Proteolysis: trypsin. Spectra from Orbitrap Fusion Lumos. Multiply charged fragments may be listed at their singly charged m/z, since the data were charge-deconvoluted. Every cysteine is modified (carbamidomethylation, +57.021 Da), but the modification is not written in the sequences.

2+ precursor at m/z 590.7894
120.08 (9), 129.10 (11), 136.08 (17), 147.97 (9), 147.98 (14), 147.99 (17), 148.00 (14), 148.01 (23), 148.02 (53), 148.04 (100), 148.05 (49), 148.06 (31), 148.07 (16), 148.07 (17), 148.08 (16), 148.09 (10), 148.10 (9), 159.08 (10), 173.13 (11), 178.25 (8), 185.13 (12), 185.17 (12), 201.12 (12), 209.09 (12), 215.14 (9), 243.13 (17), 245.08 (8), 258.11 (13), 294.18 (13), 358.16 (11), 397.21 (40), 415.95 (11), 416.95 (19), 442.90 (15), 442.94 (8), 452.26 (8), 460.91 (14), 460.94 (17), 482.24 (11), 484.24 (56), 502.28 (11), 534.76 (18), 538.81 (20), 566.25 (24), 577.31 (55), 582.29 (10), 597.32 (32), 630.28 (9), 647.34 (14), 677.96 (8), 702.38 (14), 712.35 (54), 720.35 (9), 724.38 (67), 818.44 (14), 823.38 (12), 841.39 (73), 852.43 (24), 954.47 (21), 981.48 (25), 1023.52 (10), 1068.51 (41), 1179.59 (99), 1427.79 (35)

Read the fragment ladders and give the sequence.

The precursor at m/z 590.7894 with charge 2+ has a neutral mass of 1179.564 Da.

y-ion series, C-terminus onward, starting at 19.018 (water plus a proton):
y1 185.13: +166.11 = R(+10.01)
y3 397.21: +212.08 = a gap that could be D + P
y4 484.24: +87.03 = S
y5 597.32: +113.08 = L/I
y6 712.35: +115.03 = D
y7 841.39: +129.04 = E
y8 954.47: +113.08 = L/I
Gap from the last y ion to MH+: 226.10 = a gap that could be E + P

Sequence with mass gaps: (226.10 Da)LEDLS(212.08 Da)R[Label:13C(6)15N(4)]. Leu and Ile weigh the same, so both are written L.

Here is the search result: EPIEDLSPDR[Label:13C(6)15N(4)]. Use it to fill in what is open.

Gap 226.10 -> EP (226.095)
Gap 212.08 -> PD (212.080)
Whole peptide: calculated 1179.565 Da, measured 1179.564.

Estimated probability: 0.99
Fragment ions:
- y1, 185.13
- b2-H2O, 209.09
- int. IED, 358.16
- y3, 397.21
- y4, 484.24
- b5-H2O, 566.25
- y5, 597.32
- y6, 712.35
- y7-H2O, 823.38
- y7, 841.39
- y8, 954.47